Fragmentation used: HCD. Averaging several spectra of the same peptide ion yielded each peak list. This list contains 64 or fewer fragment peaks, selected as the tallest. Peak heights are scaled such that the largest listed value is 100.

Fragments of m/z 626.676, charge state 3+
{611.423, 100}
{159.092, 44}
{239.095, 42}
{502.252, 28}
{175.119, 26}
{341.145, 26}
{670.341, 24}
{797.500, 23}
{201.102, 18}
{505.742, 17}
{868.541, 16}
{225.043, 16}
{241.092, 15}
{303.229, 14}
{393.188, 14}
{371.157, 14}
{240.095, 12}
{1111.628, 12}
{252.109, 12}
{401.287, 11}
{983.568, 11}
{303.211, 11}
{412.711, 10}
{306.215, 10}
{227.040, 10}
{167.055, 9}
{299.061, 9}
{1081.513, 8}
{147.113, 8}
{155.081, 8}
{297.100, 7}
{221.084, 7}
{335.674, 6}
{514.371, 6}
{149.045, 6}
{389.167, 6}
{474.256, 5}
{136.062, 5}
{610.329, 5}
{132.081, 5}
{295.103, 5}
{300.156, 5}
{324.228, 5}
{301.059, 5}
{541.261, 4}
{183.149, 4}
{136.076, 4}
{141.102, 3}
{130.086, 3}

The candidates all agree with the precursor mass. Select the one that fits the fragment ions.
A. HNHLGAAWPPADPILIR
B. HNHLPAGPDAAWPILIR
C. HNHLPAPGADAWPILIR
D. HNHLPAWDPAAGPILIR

The peptide is HNHLPAPGADAWPILIR (C). Counting the matched b and y ions gives 11 for A, 17 for B, 19 for C and 11 for D.

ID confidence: firm, 99%
Labelled peaks:
611.423 y5
159.092 Imm-W
502.252 b4
175.119 y1
341.145 int. PGAD
670.341 b6
797.500 y6
505.742 b10^2+
868.541 y7
371.157 b3-18
1111.628 y10
252.109 b2
401.287 y3
983.568 y8
412.711 b8^2+
306.215 y5^2+
1081.513 b11
155.081 int. PG
335.674 b6^2+
514.371 y4
389.167 b3
474.256 a4
300.156 b5^2+
324.228 int. PIL
541.261 b11^2+